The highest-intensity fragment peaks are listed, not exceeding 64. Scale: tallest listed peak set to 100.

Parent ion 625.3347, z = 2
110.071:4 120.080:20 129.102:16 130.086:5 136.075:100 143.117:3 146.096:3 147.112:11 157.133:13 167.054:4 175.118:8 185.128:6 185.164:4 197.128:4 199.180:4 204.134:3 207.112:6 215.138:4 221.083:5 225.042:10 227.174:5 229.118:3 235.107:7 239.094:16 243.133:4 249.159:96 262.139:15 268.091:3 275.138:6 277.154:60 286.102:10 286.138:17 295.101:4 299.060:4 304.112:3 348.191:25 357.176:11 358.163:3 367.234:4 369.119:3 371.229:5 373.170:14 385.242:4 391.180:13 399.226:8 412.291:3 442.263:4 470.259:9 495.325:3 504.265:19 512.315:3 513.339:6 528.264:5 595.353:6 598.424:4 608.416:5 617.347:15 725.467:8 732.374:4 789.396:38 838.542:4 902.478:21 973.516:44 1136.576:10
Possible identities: {"IYAIGDILEDK": "99%"}
Formula: C57H92N12O19; Theoretical neutral mass: 1248.6602 Da; Bonds covered: 10 of 10; Source protein: Thioredoxin reductase 1, cytoplasmic (TXNRD1, Q16881); Protein's organism: Homo sapiens; Observed mass: 1248.655 Da; Order taken from the database: none
Interpreted peaks: y(1)-H2O+ = 129.10; y(1)-NH3+ = 130.09; imm. Y = 136.08; y(1)+ = 147.11; internal AI-CO = 157.13; internal AI = 185.13; internal IL-CO = 199.18; internal YA-CO = 207.11; internal LE-CO = 215.14; internal IL = 227.17; internal DI = 229.12; internal YA = 235.11; internal LE = 243.13; a(2)+ = 249.16; y(2)+ = 262.14; b(2)+ = 277.15; internal IGD = 286.14; b(3)+ = 348.19; internal AIGD = 357.18; y(3)-H2O+ = 373.17; y(3)+ = 391.18; y(4)+ = 504.27; y(5)+ = 617.35; y(6)+ = 732.37; y(7)+ = 789.40; y(8)+ = 902.48; y(9)+ = 973.52; y(10)+ = 1136.58

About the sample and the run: Organism(s): Homo sapiens. Fragmentation type: HCD.